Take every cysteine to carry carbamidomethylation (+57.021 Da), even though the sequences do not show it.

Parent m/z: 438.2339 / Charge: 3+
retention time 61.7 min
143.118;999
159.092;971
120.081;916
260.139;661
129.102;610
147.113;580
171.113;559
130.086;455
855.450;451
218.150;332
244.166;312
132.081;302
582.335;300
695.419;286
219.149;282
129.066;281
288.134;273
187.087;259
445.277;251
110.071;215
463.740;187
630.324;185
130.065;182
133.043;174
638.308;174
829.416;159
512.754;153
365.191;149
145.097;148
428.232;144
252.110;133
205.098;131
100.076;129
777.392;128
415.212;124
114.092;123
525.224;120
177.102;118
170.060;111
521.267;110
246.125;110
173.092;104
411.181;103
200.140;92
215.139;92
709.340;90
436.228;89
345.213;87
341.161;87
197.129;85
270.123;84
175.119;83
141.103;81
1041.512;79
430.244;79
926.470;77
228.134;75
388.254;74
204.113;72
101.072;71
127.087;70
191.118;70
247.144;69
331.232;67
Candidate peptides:
1. VATWCLHNLAK, 99%
Modified residues: only the fixed ones; Formula: C59H93N17O15S; Monoisotopic mass: 1311.6758 Da; Precursor error: +3.1 ppm; Share of listed intensity explained: 64%; Backbone bonds with an ion: 9 of 10; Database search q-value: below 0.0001; Protein match: Importin subunit alpha (CHLRE_02g094350v5, A0A2K3E1G3); Precursor neutral mass: 1311.680 Da
Annotation: 110.07 (imm H), 129.10 (y1-H2O), 130.09 (y1-NH3), 133.04 (imm C(cam)), 143.12 (a2), 145.10 (AT-CO internal), 147.11 (y1), 159.09 (imm W), 171.11 (b2), 173.09 (AT internal), 200.14 (y2-H2O), 218.15 (y2), 228.13 (NL internal), 244.17 (a3), 252.11 (HN internal), 260.14 (TW-CO internal), 270.12 (TW-H2O internal), 288.13 (TW internal), 331.23 (y3), 365.19 (LHN internal), 411.18 (CLH internal), 428.23 (y7 2+), 436.23 (HNLA internal), 445.28 (y4), 512.75 (y8-NH3 2+), 521.27 (y8 2+), 525.22 (CLHN internal), 582.34 (y5), 695.42 (y6), 855.45 (y7)

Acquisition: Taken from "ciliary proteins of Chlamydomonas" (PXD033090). Species sampled: Chlamydomonas reinhardtii. Conditions of this sample: strain: 21gr (CC-1690, mt+); genotype: wild type; material: cilia. The protein sample was treated with trypsin for digestion. Note that the data were acquired on Q Exactive HF with HCD fragmentation.